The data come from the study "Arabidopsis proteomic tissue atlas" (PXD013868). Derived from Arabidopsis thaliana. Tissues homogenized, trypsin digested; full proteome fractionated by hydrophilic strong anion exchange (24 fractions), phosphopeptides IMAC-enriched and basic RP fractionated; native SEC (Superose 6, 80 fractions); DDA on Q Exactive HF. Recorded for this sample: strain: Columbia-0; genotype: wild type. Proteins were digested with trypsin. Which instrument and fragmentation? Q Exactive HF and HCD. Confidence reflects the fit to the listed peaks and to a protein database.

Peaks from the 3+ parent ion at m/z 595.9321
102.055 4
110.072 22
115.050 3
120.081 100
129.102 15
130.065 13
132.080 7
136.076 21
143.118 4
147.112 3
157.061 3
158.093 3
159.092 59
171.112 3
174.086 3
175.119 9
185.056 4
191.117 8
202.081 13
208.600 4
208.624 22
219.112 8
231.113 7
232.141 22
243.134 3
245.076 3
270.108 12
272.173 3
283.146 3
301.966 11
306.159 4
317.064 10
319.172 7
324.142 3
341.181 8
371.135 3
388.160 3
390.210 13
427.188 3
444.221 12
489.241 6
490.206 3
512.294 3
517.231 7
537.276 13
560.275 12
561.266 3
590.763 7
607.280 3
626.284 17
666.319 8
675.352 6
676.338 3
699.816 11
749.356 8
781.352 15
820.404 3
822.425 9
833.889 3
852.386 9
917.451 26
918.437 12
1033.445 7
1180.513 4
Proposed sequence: SNWFAFDDDKAANER (99%)
Modified residues: none | Formula: C78H108N22O27 | Mass error: -0.5 ppm | Cleavages seen: 9 of 14 | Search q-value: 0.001 | Measured neutral mass: 1784.774 Da
What each peak is:
102.055 4 imm(E)
110.072 22 n/a
115.050 3 n/a
120.081 100 imm(F)
129.102 15 n/a
130.065 13 n/a
132.080 7 n/a
136.076 21 n/a
143.118 4 n/a
147.112 3 n/a
157.061 3 n/a
158.093 3 y1-NH3
159.092 59 imm(W)
171.112 3 n/a
174.086 3 a2
175.119 9 y1
185.056 4 b2-NH3
191.117 8 int. FA-CO
202.081 13 b2
208.600 4 n/a
208.624 22 n/a
219.112 8 int. FA
231.113 7 n/a
232.141 22 n/a
243.134 3 n/a
245.076 3 n/a
270.108 12 n/a
272.173 3 n/a
283.146 3 n/a
301.966 11 n/a
306.159 4 n/a
317.064 10 n/a
319.172 7 n/a
324.142 3 n/a
341.181 8 n/a
371.135 3 b3-NH3
388.160 3 b3
390.210 13 n/a
427.188 3 n/a
444.221 12 n/a
489.241 6 y4
490.206 3 n/a
512.294 3 n/a
517.231 7 y9^2
537.276 13 n/a
560.275 12 y5
561.266 3 n/a
590.763 7 y10^2
607.280 3 n/a
626.284 17 y11^2
666.319 8 n/a
675.352 6 n/a
676.338 3 n/a
699.816 11 y12^2
749.356 8 n/a
781.352 15 n/a
820.404 3 n/a
822.425 9 n/a
833.889 3 n/a
852.386 9 n/a
917.451 26 n/a
918.437 12 y8
1033.445 7 y9
1180.513 4 y10